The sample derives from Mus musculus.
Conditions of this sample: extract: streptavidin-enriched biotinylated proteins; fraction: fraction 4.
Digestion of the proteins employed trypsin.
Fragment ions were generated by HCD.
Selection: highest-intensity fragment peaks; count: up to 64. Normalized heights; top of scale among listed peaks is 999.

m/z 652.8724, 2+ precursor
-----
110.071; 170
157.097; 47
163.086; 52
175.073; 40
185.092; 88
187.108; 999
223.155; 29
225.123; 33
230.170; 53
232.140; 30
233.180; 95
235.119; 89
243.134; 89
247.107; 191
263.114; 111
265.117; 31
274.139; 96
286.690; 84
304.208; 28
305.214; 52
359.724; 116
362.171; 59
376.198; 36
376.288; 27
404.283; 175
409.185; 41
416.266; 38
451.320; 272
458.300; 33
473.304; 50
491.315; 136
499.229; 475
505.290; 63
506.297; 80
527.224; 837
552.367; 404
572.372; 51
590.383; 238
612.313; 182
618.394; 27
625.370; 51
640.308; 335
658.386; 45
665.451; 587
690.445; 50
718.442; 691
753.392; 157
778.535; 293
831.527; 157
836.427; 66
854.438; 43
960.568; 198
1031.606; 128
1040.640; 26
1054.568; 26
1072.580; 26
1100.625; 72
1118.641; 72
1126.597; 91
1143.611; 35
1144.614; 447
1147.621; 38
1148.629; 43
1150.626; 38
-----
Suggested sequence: (tmtpro)-VSVQLEASPA
Match confidence: secure
Modified residues: a TMTpro tag on the N-terminus | Chemical formula: C51[13C]7H98N12[15N]2O19 | Precursor mass error: -0.4 ppm | Share of listed intensity explained: 34% | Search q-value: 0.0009 | Taxon: Bos taurus | Peptide ends: one end was not made by the enzyme | Order taken from the database: P9-A10
Marked peaks: y2 = 187.108, b4 = 718.442, b3 = 590.383, b6 = 960.568, b1 = 404.283, b5 = 831.527, b2 = 491.315, b7 = 1031.606, y3 = 274.139, b8 = 1118.641, b8-H2O = 1100.625, cleaved tag = 305.214, b3-H2O = 572.372, a4 = 690.445, b2-H2O = 473.304, a1 = 376.288